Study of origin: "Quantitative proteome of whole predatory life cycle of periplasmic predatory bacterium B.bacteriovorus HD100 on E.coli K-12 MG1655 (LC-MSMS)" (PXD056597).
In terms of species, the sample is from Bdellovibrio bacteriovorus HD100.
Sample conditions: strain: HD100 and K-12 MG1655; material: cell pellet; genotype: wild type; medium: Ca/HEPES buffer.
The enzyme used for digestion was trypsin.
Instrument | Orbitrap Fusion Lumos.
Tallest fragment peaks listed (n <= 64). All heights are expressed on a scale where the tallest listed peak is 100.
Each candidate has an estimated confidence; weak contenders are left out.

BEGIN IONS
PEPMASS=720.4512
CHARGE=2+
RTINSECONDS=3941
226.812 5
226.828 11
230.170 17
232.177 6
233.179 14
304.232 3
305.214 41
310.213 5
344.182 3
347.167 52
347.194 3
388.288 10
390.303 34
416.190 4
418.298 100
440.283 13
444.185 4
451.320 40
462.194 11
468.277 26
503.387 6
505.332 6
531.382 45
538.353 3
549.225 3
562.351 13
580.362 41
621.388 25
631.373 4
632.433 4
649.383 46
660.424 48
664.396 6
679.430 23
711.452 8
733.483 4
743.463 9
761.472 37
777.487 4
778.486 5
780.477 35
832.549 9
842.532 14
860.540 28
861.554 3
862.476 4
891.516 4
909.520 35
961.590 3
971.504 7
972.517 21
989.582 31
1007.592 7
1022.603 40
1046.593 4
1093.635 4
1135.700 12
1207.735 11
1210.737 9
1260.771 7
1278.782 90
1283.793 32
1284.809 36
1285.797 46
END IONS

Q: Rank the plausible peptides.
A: (+304.21)-LIETVEK(+304.21)
Est. probability: 95%

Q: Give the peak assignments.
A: 418.298 [b1]; 660.424 [b3]; 531.382 [b2]; 305.214 [whole tag]; 580.362 [y2]; 1022.603 [y6]; 451.320 [y1]; 761.472 [b4]; 909.520 [y5]; 780.477 [y4]; 390.303 [a1]; 989.582 [b6]; 860.540 [b5]; 679.430 [y3]; 842.532 [b5-H2O]; 562.351 [y2-H2O]; 832.549 [a5]; 743.463 [b4-H2O]; 711.452 [parent-H2O²⁺]; 503.387 [a2]; 891.516 [y5-H2O]; 632.433 [a3]; 344.182 [int IET]; 961.590 [a6]

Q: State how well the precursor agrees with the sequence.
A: The error is -1.0 ppm relative to the theoretical m/z of 720.4519.

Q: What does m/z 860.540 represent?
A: Ion: b5. m/z: 860.540. Corresponds to the first 5 residues (LIETV), charge 1+.